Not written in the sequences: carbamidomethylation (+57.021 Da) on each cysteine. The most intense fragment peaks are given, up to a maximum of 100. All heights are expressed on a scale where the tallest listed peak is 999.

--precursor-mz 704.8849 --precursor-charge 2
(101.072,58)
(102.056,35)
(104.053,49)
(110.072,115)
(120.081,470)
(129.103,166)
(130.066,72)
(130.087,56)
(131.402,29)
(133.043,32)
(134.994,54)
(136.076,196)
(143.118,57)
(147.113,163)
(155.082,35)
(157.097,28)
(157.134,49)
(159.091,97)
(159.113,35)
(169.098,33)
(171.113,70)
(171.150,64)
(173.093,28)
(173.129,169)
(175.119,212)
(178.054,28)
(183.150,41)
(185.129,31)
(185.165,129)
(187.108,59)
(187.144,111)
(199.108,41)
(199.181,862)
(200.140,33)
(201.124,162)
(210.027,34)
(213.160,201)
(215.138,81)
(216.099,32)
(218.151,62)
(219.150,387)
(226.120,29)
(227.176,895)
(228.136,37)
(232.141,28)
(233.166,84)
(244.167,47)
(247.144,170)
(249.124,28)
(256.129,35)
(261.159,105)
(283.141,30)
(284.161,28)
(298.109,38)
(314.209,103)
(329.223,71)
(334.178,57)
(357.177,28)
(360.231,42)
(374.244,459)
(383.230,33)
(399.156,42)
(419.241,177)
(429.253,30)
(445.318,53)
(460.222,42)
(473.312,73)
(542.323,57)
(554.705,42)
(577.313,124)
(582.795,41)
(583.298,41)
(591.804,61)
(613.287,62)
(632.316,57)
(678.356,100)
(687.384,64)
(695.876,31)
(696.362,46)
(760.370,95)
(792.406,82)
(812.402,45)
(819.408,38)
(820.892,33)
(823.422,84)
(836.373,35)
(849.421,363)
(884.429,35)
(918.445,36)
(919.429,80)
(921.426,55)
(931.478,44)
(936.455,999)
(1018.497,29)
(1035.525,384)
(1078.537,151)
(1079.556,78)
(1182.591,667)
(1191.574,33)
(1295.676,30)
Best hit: IIFVSGNTGTPFR
Estimated probability: 0.99
Modifications: none; Precursor error: +3.0 ppm; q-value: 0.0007; Protein match: Uncharacterized protein (WBGene00095212, A0A2A6CTQ0); Protein positions: 73-85; Organism: Pristionchus pacificus; Measured neutral mass: 1407.755 Da; Residues the ladder does not order: G9-T10, P11-F12
Ions assigned:
immonium F: 120.081
VS-CO internal: 159.113
VS-H2O internal: 169.098
TP-CO internal: 171.113
y1: 175.119
VS internal: 187.108
TP internal: 199.108
a2: 199.181
NT internal: 216.099
FV-CO internal: 219.150
b2: 227.176
IF-CO internal: 233.166
FV internal: 247.144
GTP internal: 256.129
IF internal: 261.159
FVS internal: 334.178
TGTP internal: 357.177
IFV internal: 360.231
b3: 374.244
y3: 419.241
a4: 445.318
y9-NH3 2+: 460.222
b4: 473.312
y5: 577.313
y11-H2O 2+: 582.795
y11-H2O 2+ isotope: 583.298
y11 2+: 591.804
y6: 678.356
p-H2O 2+: 695.876
y7: 792.406
y8: 849.421
y9-H2O: 918.445
y9-NH3: 919.429
y9: 936.455
y10-NH3: 1018.497
y10: 1035.525
y11: 1182.591
y12: 1295.676

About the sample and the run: Species in the dataset: Caenorhabditis briggsae and Pristionchus pacificus. Sample details: material: whole animals (gravid adults); genotype: wild type; treatment: IgG control (rabbit IgG); time: adult; extract: immunoprecipitation. Proteolysis: trypsin. The instrument in this experiment was Q Exactive Plus; ions were fragmented by HCD.